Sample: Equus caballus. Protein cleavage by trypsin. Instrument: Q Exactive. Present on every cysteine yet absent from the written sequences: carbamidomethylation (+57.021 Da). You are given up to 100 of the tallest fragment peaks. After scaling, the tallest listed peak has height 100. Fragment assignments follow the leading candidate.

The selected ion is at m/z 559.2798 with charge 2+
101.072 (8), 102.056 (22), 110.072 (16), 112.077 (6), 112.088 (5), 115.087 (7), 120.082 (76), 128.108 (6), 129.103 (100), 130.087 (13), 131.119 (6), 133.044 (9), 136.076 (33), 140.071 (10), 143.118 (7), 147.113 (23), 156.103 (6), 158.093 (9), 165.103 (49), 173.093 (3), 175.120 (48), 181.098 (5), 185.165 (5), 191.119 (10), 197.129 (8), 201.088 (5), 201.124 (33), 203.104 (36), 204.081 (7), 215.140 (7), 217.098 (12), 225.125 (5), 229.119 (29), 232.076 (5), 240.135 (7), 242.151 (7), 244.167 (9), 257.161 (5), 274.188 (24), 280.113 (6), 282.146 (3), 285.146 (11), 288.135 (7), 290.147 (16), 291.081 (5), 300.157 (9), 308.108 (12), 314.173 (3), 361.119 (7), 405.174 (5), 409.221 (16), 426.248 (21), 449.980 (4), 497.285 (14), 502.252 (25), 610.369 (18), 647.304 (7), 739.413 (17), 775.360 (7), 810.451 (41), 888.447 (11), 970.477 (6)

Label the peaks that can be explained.
y1 = 175.12; y4 = 426.25; y5 = 497.29; y6 = 610.37; y7 = 739.41; y8 = 810.45; y9 = 970.48; b2 = 308.11; y1-17 = 158.09; y4-17 = 409.22; a2 = 280.11; internal AEL = 314.17; internal CAE = 361.12; imm(E) = 102.06; imm(R-17) = 112.09; imm(F) = 120.08; imm(C(cam)) = 133.04

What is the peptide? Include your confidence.
FCAELAPGPR
Match probability: 99%

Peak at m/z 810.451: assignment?
m/z 810.451 is due to y8, that is, the last 8 residues (AELAPGPR), charge 1+.

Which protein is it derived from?
UDP-N-acetylhexosamine pyrophosphorylase-like protein 1 (UAP1L1, A0A3Q2GW03), residues 22 to 31.

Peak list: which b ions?
b2.

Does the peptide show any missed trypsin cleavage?
The peptide contains none.